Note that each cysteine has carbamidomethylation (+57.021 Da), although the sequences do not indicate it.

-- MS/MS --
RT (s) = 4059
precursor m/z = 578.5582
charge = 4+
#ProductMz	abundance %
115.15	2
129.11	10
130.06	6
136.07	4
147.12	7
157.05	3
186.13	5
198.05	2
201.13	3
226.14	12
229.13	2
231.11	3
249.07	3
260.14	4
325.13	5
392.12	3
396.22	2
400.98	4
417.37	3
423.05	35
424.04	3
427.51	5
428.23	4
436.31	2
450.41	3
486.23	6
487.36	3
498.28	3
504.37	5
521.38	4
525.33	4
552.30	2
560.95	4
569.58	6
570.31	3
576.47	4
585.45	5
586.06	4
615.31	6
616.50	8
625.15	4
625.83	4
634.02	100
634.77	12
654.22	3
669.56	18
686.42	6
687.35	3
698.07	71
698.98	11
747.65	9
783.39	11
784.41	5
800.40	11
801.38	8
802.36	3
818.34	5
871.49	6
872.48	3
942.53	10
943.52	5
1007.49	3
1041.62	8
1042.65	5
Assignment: EFKVEANVGAPQVAYREYLK
How sure: 0.99
Formula: C106H163N27O31
Calculated mass: 2310.2008 Da
Bonds covered: 10 of 19
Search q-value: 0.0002
Order not shown by the fragments: E1-V4, E5-N7, P11-Q12, Y15-R16, E17-L19
Fragment annotation: 129.11 [y1-H2O]; 136.07 [imm(Y)]; 147.12 [y1]; 423.05 [y10³⁺]; 504.37 [b4]; 552.30 [y4]; 615.31 [b5-H2O]; 634.02 [y10²⁺]; 669.56 [y11²⁺]; 686.42 [b6-H2O]; 698.07 [y12²⁺]; 747.65 [y13²⁺]; 800.40 [b7-H2O]; 818.34 [b7]; 871.49 [y6]; 872.48 [y6 13C]; 942.53 [y7]; 943.52 [y7 13C]; 1041.62 [y8]; 1042.65 [y8 13C]

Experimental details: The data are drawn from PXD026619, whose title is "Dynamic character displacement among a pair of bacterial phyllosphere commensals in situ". Species listed for the study: Rhizobium sp. Leaf68 and Sphingomonas sp. Leaf257. Protease for the digest: trypsin. Instrument: Orbitrap Fusion (fragmentation by HCD). MS2 resolution: low (0.5 m/z tolerance).